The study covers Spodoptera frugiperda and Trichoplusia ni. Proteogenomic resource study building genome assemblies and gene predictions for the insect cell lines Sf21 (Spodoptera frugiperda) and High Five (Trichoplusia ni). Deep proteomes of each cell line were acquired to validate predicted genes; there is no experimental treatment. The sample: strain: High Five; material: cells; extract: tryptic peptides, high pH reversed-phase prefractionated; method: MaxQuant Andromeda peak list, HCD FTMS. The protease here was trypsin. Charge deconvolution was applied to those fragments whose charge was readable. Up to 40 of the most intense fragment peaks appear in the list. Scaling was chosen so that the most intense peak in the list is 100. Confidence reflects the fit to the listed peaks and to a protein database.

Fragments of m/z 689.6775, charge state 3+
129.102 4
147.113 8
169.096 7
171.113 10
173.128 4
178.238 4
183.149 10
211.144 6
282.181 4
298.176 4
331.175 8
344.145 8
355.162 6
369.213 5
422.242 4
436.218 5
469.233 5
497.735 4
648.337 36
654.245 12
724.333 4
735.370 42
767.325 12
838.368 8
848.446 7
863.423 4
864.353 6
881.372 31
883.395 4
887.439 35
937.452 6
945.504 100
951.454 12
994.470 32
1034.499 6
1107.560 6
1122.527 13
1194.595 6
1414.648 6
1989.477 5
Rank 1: (carb)-SEEQHINLQPLSPEQFK
Probability correct: 70%
Close rivals: none of these (confidence 30%)
Neutral mass: 2066.011 Da
Marked peaks:
129.102 4 y1-H2O
147.113 8 y1
169.096 7 ?
171.113 10 ?
173.128 4 ?
178.238 4 ?
183.149 10 internal PL-CO
211.144 6 internal PL
282.181 4 ?
298.176 4 internal PLS
331.175 8 ?
344.145 8 ?
355.162 6 internal PEQ
369.213 5 ?
422.242 4 y3
436.218 5 ?
469.233 5 ?
497.735 4 b8 2+
648.337 36 y5
654.245 12 b5
724.333 4 ?
735.370 42 y6
767.325 12 b6
838.368 8 ?
848.446 7 y7
863.423 4 ?
864.353 6 b7-NH3
881.372 31 b7
883.395 4 ?
887.439 35 b15 2+
937.452 6 ?
945.504 100 y8
951.454 12 ?
994.470 32 b8
1034.499 6 ?
1107.560 6 ?
1122.527 13 b9
1194.595 6 ?
1414.648 6 ?
1989.477 5 ?